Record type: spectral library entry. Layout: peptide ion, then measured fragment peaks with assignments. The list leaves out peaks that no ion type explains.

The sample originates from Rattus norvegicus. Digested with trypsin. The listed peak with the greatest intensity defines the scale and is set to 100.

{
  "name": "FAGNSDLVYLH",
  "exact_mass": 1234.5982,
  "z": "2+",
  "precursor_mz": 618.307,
  "ions": [[120.081, 100, "immonium F"], [156.076, 44, "y1"], [191.117, 29, "a2"], [110.071, 16, "immonium H"], [219.112, 12, "b2"], [269.160, 9, "y2"], [432.223, 9, "y3"], [136.075, 5, "immonium Y"], [531.291, 4, "y4"], [316.150, 3, "internal SDL"], [172.071, 3, "internal GN"], [276.134, 3, "b3"], [229.118, 3, "internal DL"], [328.185, 3, "internal DLV"], [101.071, 3, "internal AG-CO"], [185.164, 2, "internal LV-CO"], [644.377, 2, "y5"], [251.149, 2, "y2-H2O"], [415.218, 2, "internal SDLV"], [213.159, 2, "internal LV"], [376.222, 2, "internal LVY"], [258.123, 2, "b3-H2O"], [201.123, 2, "internal DL-CO"], [263.139, 2, "internal VY"], [374.130, 1, "internal GNSD"], [1017.495, 1, "y9"], [202.082, 1, "internal NS"], [243.108, 1, "internal AGN"], [184.071, 1, "internal NS-H2O"], [317.109, 1, "internal NSD"], [129.066, 1, "internal AG"], [259.103, 1, "internal GNS"], [241.094, 1, "internal GNS-H2O"]]
}
Assignment confidence: very high